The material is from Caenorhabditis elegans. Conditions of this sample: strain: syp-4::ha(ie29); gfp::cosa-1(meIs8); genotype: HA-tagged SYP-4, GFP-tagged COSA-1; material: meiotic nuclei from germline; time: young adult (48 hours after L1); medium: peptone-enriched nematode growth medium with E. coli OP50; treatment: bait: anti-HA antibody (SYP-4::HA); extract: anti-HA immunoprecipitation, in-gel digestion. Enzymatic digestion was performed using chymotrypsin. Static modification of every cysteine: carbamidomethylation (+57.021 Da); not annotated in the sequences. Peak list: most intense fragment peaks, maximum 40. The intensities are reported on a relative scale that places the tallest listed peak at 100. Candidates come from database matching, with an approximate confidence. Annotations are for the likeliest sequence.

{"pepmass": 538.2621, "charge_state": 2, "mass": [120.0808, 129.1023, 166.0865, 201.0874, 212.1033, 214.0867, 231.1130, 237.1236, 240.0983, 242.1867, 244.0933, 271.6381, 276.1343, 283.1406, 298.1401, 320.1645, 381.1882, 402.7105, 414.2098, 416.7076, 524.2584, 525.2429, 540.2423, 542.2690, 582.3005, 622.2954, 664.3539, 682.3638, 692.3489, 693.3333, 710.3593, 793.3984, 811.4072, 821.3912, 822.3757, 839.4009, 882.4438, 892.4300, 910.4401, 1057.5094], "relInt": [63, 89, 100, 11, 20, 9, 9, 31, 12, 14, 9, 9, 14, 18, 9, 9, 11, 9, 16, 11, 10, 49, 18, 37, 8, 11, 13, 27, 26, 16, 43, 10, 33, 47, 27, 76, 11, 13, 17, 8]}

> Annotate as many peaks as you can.
y1 +F	166.09
y2 +A	237.12
b3 +QER	414.21
b4 +Q	542.27
b4^2+	271.64
b5^2+ +P	320.16
b6 +A	710.36
b7 +E	839.40
b8 +A	910.44
b2-H2O	240.10
b4-H2O	524.26
b4-NH3	525.24
b5-NH3	622.30
b6-H2O	692.35
b6-NH3	693.33
b7-H2O	821.39
b7-NH3	822.38
b8-H2O	892.43
a6	682.36
a7	811.41
a8	882.44
int. AE	201.09
int. PAE	298.14
Imm-F	120.08

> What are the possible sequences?
QERQPAEAF (confident)